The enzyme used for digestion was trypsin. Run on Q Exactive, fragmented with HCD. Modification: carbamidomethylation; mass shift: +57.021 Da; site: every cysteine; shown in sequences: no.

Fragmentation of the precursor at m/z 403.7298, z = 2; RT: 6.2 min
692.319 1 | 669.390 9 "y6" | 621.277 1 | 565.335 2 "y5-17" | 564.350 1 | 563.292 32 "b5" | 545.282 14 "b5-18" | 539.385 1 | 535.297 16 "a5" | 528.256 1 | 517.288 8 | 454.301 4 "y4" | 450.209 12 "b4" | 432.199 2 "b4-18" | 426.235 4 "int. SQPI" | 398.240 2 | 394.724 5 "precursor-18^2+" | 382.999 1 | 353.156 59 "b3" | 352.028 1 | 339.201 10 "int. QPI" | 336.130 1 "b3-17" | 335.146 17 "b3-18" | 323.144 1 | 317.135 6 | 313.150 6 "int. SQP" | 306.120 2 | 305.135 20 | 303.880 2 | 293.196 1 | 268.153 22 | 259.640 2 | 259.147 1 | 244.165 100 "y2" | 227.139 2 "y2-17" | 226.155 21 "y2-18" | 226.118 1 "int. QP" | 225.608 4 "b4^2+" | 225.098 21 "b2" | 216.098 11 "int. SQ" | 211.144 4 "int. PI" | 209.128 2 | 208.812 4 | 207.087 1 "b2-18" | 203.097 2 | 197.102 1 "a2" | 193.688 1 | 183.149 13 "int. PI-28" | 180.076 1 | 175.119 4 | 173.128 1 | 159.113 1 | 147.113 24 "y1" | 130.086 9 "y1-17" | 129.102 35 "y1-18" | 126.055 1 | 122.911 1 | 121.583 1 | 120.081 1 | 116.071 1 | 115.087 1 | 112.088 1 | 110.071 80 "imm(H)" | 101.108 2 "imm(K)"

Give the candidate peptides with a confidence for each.
HSQPIPK
Est. probability: 99%

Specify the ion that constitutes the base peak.
You are looking at y2 at m/z 244.165, which corresponds to the last 2 residues (PK), charge 1+.

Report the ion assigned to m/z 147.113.
The ion at m/z 147.113 is y1, corresponding to the last residue (K), charge 1+.

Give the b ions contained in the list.
b2, b3, b4 and b5.